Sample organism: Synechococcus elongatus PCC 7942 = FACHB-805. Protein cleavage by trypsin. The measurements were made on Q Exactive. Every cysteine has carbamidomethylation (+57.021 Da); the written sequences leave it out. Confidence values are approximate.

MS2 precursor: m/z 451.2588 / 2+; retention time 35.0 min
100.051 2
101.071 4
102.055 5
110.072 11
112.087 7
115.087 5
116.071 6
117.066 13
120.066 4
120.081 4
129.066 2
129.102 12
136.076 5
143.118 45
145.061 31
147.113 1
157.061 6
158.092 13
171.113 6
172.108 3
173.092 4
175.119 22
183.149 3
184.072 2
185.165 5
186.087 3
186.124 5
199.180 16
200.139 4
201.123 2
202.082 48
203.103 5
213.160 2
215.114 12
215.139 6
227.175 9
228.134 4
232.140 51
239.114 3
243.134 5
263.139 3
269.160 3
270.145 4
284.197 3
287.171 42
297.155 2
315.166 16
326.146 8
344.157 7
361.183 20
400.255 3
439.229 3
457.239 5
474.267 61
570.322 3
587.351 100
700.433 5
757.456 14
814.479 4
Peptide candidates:
1. SGGIILEGR	very strong
Mods: none
Elemental formula: C38H68N12O13
Bonds covered: 8 of 8
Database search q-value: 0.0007
From protein: Nitrate import ATP-binding protein NrtC (nrtC, P38045)
Protein positions: 63-71
Taxon: Synechococcus elongatus
Observed mass: 900.503 Da
Residues the ladder does not order: none
Fragment assignments:
m/z 175.119: y_1
m/z 232.140: y_2
m/z 361.183: y_3
m/z 474.267: y_4
m/z 587.351: y_5
m/z 700.433: y_6
m/z 757.456: y_7
m/z 814.479: y_8
m/z 145.061: b_2
m/z 202.082: b_3
m/z 315.166: b_4
m/z 158.092: y_1-NH3
m/z 215.114: y_2-NH3
m/z 344.157: y_3-NH3
m/z 457.239: y_4-NH3
m/z 570.322: y_5-NH3
m/z 184.072: b_3-H2O
m/z 297.155: b_4-H2O
m/z 117.066: a_2
m/z 287.171: a_4
m/z 143.118: int. GI-CO
m/z 171.113: int. GI
m/z 199.180: int. II-CO
m/z 215.139: int. LE-CO
m/z 227.175: int. II
m/z 228.134: int. GGI
m/z 243.134: int. LE
m/z 284.197: int. GII
m/z 102.055: immonium E
m/z 112.087: immonium R-NH3